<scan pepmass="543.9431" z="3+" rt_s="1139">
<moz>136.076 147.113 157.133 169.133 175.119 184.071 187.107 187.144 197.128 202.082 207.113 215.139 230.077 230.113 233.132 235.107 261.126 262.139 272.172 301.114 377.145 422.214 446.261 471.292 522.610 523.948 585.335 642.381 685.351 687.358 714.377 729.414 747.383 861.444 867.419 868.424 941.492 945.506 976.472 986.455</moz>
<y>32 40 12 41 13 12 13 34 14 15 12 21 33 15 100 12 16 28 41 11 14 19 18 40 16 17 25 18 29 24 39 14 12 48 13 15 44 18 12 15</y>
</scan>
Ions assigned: 147.113 y1, 197.128 b2-CH4SO, 233.132 a2, 261.126 b2, 262.139 y2, 301.114 NGE internal, 446.261 y4, 522.610 precursor-CH4SO^3, 642.381 y6, 685.351 y13^2, 729.414 y7, 941.492 y9
Sequence: M(+15.99)INGEKPDSPVALDK, 0.99
Molecular formula: C69H116N18O25S
Calculated mass: 1628.8080 Da
Intensity explained: 36%
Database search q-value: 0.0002
Neutral mass: 1628.807 Da
Residues the ladder does not order: M1-I2, N3-K6, P7-D8, P10-V11, A12-L13

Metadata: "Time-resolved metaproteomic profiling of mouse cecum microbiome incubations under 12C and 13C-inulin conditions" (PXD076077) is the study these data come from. The protease here was trypsin. The spectra come from Orbitrap Fusion, and fragmentation was by HCD.